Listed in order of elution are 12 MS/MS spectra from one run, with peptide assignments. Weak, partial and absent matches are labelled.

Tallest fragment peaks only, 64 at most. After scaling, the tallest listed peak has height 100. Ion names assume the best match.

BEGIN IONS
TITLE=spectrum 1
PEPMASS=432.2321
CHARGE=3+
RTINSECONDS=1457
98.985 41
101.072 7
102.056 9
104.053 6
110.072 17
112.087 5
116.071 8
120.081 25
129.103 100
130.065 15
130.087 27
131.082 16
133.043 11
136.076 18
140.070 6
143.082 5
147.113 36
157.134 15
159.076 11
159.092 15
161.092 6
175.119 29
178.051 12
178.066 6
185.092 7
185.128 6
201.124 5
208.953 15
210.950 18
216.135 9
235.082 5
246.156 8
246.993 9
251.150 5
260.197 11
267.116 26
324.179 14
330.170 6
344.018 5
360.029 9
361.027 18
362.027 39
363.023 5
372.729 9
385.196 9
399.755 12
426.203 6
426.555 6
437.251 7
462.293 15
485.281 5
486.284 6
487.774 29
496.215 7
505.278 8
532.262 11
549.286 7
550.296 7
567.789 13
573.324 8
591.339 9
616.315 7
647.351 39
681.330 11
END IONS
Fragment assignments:
- 102.056: imm. E
- 104.053: imm. M
- 129.103: b2++
- 130.087: y1-NH3
- 147.113: y1
- 159.092: imm. W
- 260.197: y2
- 426.555: precursor-NH3+++
- 462.293: y4
- 573.324: y5-H2O
- 591.339: y5
Top candidate: KKM[+15.9949]NWETTLK
Confidence: 75%
Alternative assignments: anything else - 25%
Measured neutral mass: 1293.674 Da

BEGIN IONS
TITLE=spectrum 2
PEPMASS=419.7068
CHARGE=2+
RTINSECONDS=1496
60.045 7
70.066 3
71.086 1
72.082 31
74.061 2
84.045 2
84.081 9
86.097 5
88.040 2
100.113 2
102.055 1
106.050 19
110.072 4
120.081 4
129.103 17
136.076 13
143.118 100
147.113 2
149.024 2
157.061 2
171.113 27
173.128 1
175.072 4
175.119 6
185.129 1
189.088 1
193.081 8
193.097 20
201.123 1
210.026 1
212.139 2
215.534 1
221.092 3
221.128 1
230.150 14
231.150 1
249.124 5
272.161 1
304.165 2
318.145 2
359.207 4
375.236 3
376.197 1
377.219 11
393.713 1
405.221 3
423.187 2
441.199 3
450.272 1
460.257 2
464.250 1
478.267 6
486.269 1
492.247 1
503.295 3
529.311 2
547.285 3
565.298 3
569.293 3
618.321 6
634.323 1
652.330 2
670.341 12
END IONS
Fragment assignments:
- 60.045: imm. S
- 84.045: imm. Q-NH3
- 86.097: imm. L/I
- 88.040: imm. D
- 136.076: imm. Y
- 175.119: y1
- 193.097: a2
- 221.092: b2
- 375.236: y3
- 486.269: y4-NH3
- 503.295: y4
- 618.321: y5
Top candidate: GYDQSIR
Confidence: 65%
Alternative assignments: anything else - 35%
Measured neutral mass: 837.399 Da

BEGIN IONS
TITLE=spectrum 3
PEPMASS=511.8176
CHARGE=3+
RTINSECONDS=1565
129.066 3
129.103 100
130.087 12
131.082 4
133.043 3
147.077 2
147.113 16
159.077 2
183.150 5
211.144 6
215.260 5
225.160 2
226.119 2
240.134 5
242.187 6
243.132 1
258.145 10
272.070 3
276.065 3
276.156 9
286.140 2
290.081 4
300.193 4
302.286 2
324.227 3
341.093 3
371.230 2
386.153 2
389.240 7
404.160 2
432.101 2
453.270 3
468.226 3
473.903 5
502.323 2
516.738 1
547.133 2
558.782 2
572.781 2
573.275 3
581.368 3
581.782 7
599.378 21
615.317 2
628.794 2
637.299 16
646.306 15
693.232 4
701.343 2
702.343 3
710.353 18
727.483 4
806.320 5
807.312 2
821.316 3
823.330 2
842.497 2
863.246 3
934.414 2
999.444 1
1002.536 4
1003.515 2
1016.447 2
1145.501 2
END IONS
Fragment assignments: none
Top candidate: unidentified
Measured neutral mass: 1532.431 Da
Part of the spectrum fits: LKEC[+57.0215]C[+57.0215]DKPLLEK (3+, m/z 511.60): y1 147.113, b2 242.187, y2 276.156, b3 371.230, y3 389.240, y4 502.323, y5 599.378, b6 806.320, y7 842.497, b7 934.414

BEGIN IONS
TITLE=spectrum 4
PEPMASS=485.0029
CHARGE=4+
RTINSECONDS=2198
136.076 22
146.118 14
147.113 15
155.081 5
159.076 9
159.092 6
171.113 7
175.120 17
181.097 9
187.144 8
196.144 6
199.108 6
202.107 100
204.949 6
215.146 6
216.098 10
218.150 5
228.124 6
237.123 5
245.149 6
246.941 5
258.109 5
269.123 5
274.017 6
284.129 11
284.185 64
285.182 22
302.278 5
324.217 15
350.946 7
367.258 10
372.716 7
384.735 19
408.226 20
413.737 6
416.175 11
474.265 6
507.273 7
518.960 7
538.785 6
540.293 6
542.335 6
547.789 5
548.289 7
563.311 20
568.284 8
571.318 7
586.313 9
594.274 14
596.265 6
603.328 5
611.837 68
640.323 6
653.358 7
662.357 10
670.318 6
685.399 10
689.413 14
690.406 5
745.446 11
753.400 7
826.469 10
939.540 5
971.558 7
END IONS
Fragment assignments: none
Top candidate: unknown
Measured neutral mass: 1935.982 Da

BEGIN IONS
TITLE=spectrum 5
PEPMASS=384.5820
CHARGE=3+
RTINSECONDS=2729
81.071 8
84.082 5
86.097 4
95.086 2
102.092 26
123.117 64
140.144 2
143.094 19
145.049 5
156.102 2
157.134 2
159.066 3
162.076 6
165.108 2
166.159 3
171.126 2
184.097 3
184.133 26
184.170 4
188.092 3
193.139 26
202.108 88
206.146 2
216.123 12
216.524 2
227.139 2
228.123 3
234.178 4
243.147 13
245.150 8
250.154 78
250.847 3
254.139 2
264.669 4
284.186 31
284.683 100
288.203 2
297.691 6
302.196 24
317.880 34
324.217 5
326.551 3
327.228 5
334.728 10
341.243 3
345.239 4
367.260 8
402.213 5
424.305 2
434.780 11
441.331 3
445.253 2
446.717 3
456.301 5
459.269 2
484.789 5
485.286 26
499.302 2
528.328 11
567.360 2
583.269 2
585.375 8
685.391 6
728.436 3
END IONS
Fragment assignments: none
Top candidate: no reliable match
Measured neutral mass: 1150.724 Da

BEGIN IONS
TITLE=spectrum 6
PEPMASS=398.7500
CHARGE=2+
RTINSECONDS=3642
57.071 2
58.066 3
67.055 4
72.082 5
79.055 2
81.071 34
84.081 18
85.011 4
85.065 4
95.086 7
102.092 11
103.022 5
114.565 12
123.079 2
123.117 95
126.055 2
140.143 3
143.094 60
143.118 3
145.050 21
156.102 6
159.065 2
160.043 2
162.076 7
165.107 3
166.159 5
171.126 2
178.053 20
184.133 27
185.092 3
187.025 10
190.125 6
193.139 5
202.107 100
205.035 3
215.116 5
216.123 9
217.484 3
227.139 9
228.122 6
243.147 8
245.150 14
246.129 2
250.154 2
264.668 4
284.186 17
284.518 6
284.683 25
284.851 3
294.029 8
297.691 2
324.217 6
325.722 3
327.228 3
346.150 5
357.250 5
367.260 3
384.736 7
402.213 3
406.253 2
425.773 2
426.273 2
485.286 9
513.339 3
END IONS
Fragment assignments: none
Top candidate: unknown
Measured neutral mass: 795.485 Da

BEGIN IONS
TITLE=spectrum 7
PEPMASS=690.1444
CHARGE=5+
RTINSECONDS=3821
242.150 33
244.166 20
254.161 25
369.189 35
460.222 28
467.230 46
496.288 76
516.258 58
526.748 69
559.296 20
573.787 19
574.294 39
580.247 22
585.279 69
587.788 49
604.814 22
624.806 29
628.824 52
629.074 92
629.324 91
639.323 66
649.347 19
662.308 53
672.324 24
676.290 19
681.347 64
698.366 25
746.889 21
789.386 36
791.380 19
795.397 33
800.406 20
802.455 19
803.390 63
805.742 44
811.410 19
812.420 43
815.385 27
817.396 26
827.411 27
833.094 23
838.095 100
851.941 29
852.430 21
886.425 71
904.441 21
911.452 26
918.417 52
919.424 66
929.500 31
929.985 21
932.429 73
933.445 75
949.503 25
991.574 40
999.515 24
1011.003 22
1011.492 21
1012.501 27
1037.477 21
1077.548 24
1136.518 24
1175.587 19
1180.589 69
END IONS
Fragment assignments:
- 649.347: y6
- 795.397: y7-NH3
- 812.420: y7
- 815.385: b9
- 886.425: b10
- 933.445: b26+++
- 999.515: b11
- 1011.003: y17++
Top candidate: GAVDKGDTAAIVAEQNC[+57.0215]FR[+14.0157]LFNSGVYSTDKAK
Confidence: 60%
Alternative assignments: anything else - 40%
Measured neutral mass: 3445.686 Da

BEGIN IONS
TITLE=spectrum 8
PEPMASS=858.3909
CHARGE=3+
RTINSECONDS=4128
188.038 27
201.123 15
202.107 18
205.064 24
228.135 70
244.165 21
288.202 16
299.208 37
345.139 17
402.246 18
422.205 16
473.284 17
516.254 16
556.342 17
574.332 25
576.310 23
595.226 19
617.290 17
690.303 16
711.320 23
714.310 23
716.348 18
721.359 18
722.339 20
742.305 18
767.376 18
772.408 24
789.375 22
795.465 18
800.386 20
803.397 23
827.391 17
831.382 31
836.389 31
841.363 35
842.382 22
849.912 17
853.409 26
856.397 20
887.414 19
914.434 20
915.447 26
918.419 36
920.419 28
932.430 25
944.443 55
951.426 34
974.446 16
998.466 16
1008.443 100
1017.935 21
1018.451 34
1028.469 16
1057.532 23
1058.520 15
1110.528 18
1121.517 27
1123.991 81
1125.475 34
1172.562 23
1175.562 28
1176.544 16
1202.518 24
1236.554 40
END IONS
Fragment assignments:
- 228.135: b3
- 422.205: y4
- 714.310: y6
- 827.391: y7
- 914.434: y8
- 1017.935: y16++
- 1028.469: y9
- 1123.991: y18++
Top candidate: VAGVPDYREEWDQNSIYESMGK
Confidence: 90%
Calculated monoisotopic mass: 2572.1540 Da | Precursor error: -1.2 ppm | Taxon: Ectocarpus siliculosus | Measured neutral mass: 2572.151 Da

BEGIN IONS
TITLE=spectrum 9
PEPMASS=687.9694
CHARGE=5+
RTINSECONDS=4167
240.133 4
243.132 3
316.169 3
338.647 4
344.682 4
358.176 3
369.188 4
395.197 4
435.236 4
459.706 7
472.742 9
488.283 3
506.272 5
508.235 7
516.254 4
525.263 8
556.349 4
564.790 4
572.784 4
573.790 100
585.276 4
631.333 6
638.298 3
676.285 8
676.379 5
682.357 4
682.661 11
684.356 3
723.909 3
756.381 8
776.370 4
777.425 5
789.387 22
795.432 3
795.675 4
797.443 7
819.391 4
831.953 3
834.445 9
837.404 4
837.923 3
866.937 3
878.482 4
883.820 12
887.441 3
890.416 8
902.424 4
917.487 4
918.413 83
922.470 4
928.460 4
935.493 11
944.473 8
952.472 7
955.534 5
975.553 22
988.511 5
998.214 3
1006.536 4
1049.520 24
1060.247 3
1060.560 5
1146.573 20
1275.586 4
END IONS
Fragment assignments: none
Top candidate: unknown
Measured neutral mass: 3434.811 Da

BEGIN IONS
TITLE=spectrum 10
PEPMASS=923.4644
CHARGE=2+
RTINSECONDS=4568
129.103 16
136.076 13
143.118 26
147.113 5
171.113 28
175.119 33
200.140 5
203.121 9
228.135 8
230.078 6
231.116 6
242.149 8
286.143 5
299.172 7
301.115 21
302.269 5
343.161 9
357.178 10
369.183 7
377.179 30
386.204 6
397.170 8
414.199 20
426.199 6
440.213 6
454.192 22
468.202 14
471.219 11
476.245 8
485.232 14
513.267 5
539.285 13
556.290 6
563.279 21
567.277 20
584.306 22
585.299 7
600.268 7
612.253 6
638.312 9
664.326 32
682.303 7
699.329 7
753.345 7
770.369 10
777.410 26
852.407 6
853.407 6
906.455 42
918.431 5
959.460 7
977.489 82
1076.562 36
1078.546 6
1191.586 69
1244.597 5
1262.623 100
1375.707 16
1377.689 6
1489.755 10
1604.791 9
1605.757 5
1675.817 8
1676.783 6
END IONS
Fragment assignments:
- 143.118: a2
- 171.113: b2
- 175.119: y1
- 242.149: b3
- 377.179: b8-NH3++
- 567.277: b6-NH3
- 584.306: b6
- 699.329: b13-NH3++
- 753.345: b8-NH3
- 770.369: b8
- 1076.562: y8
- 1191.586: y9
- 1244.597: y10-H2O
- 1262.623: y10
- 1604.791: y13
- 1675.817: y14
Top candidate: VAAEGRADAC[+57.0215]WRARTR
Confidence: 60%
Alternative assignments: anything else - 40%
Measured neutral mass: 1844.914 Da

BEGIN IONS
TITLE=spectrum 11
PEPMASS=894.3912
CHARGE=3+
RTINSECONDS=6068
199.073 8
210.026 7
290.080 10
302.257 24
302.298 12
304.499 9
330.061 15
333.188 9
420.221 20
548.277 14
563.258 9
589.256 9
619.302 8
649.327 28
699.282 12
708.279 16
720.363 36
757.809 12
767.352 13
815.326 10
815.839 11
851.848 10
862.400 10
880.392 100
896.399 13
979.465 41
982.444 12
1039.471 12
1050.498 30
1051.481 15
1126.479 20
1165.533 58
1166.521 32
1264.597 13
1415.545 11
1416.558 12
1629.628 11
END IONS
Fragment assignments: none
Top candidate: no peptide assigned
Measured neutral mass: 2680.152 Da

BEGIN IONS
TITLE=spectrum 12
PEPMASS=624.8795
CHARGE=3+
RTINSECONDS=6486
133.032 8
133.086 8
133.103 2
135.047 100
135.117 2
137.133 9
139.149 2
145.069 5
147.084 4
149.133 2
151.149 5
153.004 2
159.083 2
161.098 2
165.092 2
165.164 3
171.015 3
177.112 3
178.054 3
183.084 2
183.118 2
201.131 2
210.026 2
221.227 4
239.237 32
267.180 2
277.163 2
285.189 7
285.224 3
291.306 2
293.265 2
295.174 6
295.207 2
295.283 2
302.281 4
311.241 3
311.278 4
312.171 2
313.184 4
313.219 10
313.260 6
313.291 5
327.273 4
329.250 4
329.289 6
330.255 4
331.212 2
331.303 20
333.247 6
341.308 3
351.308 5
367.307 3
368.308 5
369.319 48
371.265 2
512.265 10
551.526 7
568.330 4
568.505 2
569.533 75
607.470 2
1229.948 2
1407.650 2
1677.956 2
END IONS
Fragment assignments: none
Top candidate: no peptide assigned
Measured neutral mass: 1871.617 Da

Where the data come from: The biological source of the sample is Ectocarpus siliculosus. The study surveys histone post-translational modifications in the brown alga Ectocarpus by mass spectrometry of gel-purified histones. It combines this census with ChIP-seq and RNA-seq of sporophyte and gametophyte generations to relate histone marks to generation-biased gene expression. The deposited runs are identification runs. Recorded for this sample: strain: Ec32; material: histones from isolated nuclei; extract: acid-extracted histones, SDS-PAGE gel band, protease digest. Digestion of the proteins employed trypsin. How were the spectra acquired? On Q Exactive HF-X, using HCD.